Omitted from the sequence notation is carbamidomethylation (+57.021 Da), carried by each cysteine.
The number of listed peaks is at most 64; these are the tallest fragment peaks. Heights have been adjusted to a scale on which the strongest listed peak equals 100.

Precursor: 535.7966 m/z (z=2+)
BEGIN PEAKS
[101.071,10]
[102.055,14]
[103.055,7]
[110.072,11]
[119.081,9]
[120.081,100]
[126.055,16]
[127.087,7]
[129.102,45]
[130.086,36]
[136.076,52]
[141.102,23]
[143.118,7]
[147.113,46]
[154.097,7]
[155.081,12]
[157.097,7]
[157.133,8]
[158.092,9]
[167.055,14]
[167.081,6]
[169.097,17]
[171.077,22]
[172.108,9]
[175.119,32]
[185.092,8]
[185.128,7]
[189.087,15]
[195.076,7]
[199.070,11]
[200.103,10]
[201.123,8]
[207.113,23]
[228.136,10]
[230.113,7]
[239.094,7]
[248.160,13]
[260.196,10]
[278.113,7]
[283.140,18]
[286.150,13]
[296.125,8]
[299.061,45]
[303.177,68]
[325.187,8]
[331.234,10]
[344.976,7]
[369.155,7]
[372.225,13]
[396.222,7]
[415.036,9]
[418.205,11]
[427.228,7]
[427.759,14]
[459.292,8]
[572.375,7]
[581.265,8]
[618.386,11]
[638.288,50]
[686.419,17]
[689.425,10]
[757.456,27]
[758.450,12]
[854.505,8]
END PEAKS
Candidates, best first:
1. ESPANLQALK: very strong
Share of listed intensity explained: 30%
Bonds covered: 8 of 9
Protein's organism: Phaeodactylum tricornutum
Order taken from the database: E1-S2
Fragment annotation:
y1: 147.113
y1-H2O: 129.102
y1-NH3: 130.086
y7: 757.456
internal-PAN: 283.140
y6: 686.419
a2: 189.087
a1: 102.055
y8(2+): 427.759
b2-H2O: 199.070
y3: 331.234
Imm-Q: 101.071
y2: 260.196
y4: 459.292
y8: 854.505
b3-H2O: 296.125
y5: 572.375
internal-ANLQ: 427.228
internal-PANL: 396.222

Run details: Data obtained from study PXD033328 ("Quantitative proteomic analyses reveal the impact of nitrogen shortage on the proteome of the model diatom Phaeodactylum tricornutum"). Organism of origin: Phaeodactylum tricornutum. Conditions of this sample: strain: Pt1 CCMP2561; material: cells; time: 7 days. The protease here was trypsin. How were the spectra acquired? On Q Exactive HF, using HCD.